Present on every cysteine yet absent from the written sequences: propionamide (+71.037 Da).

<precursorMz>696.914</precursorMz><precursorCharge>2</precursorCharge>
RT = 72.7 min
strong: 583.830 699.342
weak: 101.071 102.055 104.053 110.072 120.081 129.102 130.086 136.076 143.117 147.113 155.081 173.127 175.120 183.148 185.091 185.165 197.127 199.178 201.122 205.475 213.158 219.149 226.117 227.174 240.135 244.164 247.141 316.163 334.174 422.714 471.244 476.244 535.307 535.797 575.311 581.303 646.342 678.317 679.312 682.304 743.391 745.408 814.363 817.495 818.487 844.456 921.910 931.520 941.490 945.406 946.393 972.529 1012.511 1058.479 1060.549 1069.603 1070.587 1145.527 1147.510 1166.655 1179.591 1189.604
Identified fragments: 129.102 y(1)-18; 130.086 y(1)-17; 147.113 y(1); 199.178 a(2); 226.117 PGA internal; 227.174 b(2); 476.244 y(6); 535.307 y(13)(2+); 575.311 y(7); 583.830 y(14)(2+); 646.342 y(8); 745.408 y(9); 972.529 y(12); 1069.603 y(13); 1166.655 y(14)
Suggested sequence: LLPPGAVVAVGASGGK [0.99]
Modifications: none; Chemical formula: C63H109N17O18; Monoisotopic mass: 1391.8136 Da; Source protein: Cytoplasmic tRNA 2-thiolation protein 1 (CTU1, Q7Z7A3); Measured neutral mass: 1391.813 Da; Stretches of unproven order: G5-V7, G11-G15

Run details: Sample organism: Homo sapiens. Experimental condition: material: anti-Flag immunoprecipitate from whole-cell lysate; extract: Flag affinity pull-down, SDS-PAGE gel bands. The sample was digested using trypsin. The peptide ions were fragmented by HCD; the mass spectrometer was Q Exactive HF.